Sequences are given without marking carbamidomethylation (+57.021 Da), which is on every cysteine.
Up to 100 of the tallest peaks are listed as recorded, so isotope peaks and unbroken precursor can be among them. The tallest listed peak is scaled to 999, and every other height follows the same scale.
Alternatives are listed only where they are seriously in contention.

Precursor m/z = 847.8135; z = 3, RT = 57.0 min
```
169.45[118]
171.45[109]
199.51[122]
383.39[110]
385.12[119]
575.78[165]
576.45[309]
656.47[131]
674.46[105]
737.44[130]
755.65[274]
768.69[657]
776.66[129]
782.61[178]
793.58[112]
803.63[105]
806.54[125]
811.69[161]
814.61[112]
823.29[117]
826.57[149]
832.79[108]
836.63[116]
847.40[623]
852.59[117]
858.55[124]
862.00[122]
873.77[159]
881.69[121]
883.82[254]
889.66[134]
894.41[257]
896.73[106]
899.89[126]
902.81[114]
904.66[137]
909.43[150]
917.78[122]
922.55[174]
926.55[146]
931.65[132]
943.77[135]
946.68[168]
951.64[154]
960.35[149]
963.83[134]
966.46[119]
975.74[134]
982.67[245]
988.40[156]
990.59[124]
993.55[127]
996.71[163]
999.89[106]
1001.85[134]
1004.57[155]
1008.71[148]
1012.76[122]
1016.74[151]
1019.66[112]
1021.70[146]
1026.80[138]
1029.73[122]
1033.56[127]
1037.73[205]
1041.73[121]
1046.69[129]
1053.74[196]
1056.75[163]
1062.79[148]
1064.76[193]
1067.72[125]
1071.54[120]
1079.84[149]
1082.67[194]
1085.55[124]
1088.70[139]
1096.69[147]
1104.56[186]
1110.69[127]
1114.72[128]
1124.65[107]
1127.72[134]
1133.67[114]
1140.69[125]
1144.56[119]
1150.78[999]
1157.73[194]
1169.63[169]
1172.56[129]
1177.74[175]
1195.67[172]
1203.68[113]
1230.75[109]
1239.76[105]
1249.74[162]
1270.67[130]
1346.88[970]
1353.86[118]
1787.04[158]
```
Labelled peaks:
768.69,y7
982.67,y9 +VD
1053.74,y10 +A
1150.78,y11 +P
1346.88,y13 +PV
1787.04,y17
894.41,y17²⁺
943.77,y18²⁺ +V
1172.56,y23²⁺
656.47,b7
852.59,b9 +VP
1082.67,b11 +ET
1195.67,b12 +I
737.44,b8-H2O
1177.74,b12-H2O
Best candidate: VVGEPSSVPETIPVPAVDPALIKAR, 99%
Modifications: none; Elemental formula: C115H193N29O35; Monoisotopic mass: 2540.4214 Da; Error: -1.1 ppm; Intensity explained: 27%; Bond coverage: 10 of 24; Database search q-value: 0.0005; Residues the ladder does not order: G3-S7, E10-T11, P13-V14, V17-D18, P19-R25

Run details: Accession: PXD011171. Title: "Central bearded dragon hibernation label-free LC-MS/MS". Species sampled: Pogona vitticeps. Proteins were cut into peptides with trypsin. The experiment used Orbitrap Fusion Lumos as its mass spectrometer. MS2 resolution: low (0.5 m/z tolerance).